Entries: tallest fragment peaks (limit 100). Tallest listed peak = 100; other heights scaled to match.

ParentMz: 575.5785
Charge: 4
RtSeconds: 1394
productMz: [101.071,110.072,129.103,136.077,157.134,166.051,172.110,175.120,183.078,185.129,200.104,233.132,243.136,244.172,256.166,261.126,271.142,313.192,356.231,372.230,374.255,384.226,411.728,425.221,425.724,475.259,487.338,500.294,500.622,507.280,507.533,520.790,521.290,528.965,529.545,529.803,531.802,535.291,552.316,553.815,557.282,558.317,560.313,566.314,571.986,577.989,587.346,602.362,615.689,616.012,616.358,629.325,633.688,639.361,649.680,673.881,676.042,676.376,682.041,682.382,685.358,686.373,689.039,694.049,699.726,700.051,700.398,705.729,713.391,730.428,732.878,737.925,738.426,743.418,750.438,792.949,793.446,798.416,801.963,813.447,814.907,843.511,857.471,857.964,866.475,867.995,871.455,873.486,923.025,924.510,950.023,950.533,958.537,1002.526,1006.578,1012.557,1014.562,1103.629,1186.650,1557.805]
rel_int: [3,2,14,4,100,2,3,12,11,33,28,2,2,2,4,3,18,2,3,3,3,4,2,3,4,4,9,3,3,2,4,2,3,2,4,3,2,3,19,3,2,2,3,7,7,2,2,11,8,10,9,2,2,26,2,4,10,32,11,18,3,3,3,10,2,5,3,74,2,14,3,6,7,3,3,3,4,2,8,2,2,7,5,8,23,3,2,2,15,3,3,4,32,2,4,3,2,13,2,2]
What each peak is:
175.120 → y1
374.255 → y3
487.338 → y4
244.172 → y4^2
602.362 → y5
730.428 → y6
843.511 → y7
1006.578 → y8
1103.629 → y9
552.316 → y9^2
616.358 → y10^2
673.881 → y11^2
737.925 → y12^2
801.963 → y13^2
866.475 → y14^2
577.989 → y14^3
923.025 → y15^2
615.689 → y15^3
958.537 → y16^2
639.361 → y16^3
682.041 → y17^3
705.729 → y18^3
529.545 → y18^4
743.418 → y19^3
185.129 → b2
256.166 → b3
384.226 → b4
713.391 → y6-NH3
792.949 → y13-H2O^2
793.446 → y13-NH3^2
857.471 → y14-H2O^2
857.964 → y14-NH3^2
950.023 → y16-NH3^2
157.134 → a2
356.231 → a4
172.110 → int AQ-CO
200.104 → int AQ
233.132 → int PY-CO
243.136 → int IE
261.126 → int PY
271.142 → int AQA
101.071 → Q immonium
136.077 → Y immonium
738.426 → y12^2 M+1
950.533 → y16-NH3^2 M+1
Suggested sequence: AIAQAIEQKDKPYLQDLAKR (99%)
Elemental formula: C102H171N29O31
Calculated monoisotopic mass: 2298.2696 Da
Precursor error: +6.7 ppm
Matched intensity: 70%
Backbone bonds with an ion: 18 of 19
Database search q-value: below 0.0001
Source protein: Pterin binding enzyme (DEACI_0769, A0A8S0Y358)
Species: Acididesulfobacillus acetoxydans

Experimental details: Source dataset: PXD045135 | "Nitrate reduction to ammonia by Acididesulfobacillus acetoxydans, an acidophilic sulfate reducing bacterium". Material from Acididesulfobacillus acetoxydans was analysed. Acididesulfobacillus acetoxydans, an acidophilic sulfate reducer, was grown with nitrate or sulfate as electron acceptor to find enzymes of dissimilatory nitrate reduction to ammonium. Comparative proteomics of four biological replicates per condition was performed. Recorded for this sample: strain: DSM 29876; material: cells; medium: anoxic basal medium with glycerol and yeast extract; time: mid-exponential phase; treatment: sulfate as electron acceptor (20 mM sulfate). The digesting enzyme was trypsin. The peptide ions were fragmented by HCD; the mass spectrometer was Orbitrap Exploris 480.